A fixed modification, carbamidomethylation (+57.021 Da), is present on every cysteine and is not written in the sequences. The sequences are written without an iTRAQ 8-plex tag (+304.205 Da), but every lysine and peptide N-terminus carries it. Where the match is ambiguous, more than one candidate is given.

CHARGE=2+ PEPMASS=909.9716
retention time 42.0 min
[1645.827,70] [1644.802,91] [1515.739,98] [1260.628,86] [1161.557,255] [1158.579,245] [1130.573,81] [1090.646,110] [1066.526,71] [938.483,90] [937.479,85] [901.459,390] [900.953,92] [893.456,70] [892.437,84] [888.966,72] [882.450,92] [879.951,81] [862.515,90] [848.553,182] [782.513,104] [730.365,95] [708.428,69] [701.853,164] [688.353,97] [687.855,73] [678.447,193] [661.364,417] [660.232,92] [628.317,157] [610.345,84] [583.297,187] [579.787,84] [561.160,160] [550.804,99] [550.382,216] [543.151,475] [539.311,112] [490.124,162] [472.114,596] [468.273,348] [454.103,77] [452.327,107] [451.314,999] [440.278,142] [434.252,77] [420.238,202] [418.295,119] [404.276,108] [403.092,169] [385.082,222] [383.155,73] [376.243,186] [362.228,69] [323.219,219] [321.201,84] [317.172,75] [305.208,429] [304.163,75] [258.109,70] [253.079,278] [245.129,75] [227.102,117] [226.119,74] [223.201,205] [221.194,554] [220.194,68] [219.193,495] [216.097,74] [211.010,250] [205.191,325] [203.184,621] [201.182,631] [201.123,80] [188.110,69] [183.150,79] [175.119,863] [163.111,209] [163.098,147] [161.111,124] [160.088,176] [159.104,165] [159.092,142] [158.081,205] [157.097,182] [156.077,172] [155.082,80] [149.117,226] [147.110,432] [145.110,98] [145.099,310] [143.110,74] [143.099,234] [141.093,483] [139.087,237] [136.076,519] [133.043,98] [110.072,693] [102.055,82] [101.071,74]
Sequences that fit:
1) YREEFEPFIER	high
PTMs: only the fixed ones | Molecular formula: C77[13C]7H123N20[15N]O24 | Matched intensity: 21% | Bonds covered: 8 of 10 | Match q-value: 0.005 | From protein: Exportin-2 (CAS, A0A3R7M401) | Species: Penaeus vannamei | Measured neutral mass: 1817.929 Da
Ions assigned: 102.055 = E immonium; 136.076 = Y immonium; 175.119 = y1; 304.163 = y2; 440.278 = a1; 468.273 = b1; 579.787 = b6++; 628.317 = b7++; 661.364 = y5; 701.853 = b8++; 882.450 = b4; 900.953 = precursor-H2O++; 901.459 = precursor-NH3++; 937.479 = y7; 938.483 = y7 isotope; 1066.526 = y8; 1130.573 = a6; 1158.579 = b6; 1644.802 = b10

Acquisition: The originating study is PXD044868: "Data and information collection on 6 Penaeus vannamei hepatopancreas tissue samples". Species: Penaeus vannamei. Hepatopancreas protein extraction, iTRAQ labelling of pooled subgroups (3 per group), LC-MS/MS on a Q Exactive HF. Digested with trypsin. The spectra were recorded on Q Exactive HF.